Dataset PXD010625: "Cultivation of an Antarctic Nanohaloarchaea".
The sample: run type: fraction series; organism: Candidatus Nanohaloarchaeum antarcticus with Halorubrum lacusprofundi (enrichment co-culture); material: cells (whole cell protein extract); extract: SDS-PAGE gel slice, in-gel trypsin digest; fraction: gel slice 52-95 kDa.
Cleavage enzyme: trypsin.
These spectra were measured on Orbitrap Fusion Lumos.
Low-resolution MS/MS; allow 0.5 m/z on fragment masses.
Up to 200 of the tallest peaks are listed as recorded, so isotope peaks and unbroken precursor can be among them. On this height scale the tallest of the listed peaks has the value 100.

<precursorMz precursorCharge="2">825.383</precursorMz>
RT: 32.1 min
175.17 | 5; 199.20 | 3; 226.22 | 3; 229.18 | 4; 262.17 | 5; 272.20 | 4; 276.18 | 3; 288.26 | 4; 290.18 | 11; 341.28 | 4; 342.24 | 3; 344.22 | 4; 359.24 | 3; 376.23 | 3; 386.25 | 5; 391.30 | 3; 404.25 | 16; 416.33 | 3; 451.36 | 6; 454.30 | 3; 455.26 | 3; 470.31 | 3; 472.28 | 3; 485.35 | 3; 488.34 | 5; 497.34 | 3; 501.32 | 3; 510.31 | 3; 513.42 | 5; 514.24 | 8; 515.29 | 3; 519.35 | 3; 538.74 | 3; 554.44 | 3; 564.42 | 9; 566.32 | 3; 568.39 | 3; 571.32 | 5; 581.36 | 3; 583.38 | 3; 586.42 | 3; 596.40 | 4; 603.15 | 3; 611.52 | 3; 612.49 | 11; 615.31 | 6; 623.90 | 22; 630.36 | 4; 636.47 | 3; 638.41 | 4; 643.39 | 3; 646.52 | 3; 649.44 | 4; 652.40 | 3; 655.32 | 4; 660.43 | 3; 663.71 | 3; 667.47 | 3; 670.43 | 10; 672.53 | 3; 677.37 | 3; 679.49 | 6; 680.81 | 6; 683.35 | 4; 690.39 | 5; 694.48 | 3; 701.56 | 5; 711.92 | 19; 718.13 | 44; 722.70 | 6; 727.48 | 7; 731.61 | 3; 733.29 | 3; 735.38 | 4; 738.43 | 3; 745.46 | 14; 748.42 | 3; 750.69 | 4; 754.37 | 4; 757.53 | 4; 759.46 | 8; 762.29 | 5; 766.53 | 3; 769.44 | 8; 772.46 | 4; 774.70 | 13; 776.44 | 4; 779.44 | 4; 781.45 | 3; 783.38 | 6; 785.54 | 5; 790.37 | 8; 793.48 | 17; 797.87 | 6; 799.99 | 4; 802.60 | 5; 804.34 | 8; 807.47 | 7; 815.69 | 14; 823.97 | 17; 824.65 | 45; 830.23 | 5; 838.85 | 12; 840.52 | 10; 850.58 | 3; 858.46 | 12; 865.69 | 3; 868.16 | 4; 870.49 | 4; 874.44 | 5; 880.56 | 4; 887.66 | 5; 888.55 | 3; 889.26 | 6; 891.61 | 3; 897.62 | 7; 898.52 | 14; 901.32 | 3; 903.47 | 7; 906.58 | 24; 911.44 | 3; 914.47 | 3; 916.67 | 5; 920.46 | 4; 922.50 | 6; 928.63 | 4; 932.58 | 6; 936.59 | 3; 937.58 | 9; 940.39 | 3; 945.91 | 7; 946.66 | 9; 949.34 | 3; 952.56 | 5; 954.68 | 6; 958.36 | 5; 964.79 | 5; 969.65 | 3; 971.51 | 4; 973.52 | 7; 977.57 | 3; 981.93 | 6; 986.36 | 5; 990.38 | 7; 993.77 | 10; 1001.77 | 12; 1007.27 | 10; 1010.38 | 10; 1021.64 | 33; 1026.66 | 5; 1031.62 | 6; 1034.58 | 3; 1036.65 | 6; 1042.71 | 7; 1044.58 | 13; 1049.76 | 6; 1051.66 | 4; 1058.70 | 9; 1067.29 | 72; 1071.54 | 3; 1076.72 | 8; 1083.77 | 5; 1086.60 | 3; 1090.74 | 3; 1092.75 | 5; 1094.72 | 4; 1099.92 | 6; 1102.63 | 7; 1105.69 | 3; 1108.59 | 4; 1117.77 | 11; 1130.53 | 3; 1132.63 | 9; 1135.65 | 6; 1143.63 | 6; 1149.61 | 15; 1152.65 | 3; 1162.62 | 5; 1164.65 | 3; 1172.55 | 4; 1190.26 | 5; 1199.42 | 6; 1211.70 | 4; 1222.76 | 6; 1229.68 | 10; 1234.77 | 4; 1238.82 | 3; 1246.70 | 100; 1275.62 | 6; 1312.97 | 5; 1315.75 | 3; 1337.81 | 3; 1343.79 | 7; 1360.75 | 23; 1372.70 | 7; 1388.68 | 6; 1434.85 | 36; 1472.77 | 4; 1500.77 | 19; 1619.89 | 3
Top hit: C[+57.0215]ENPQDLNDLYLR
Match confidence: 99%
Molecular formula: C69H108N20O25S
Calculated mass: 1648.7515 Da
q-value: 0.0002
Observed mass: 1648.751 Da
Order not fixed by the main ion series: none
What each peak is: 175.17 -> y1; 262.17 -> a2; 272.20 -> b2-H2O; 288.26 -> y2; 290.18 -> b2; 376.23 -> a3; 386.25 -> b3-H2O; 404.25 -> b3; 451.36 -> y3; 501.32 -> b4; 564.42 -> y4; 623.90 -> y10++; 679.49 -> y5; 745.46 -> y12++; 776.44 -> y6-NH3; 793.48 -> y6; 906.58 -> y7; 971.51 -> b8; 1021.64 -> y8; 1132.63 -> y9-NH3; 1149.61 -> y9; 1229.68 -> y10-NH3; 1246.70 -> y10; 1360.75 -> y11; 1472.77 -> y12-NH3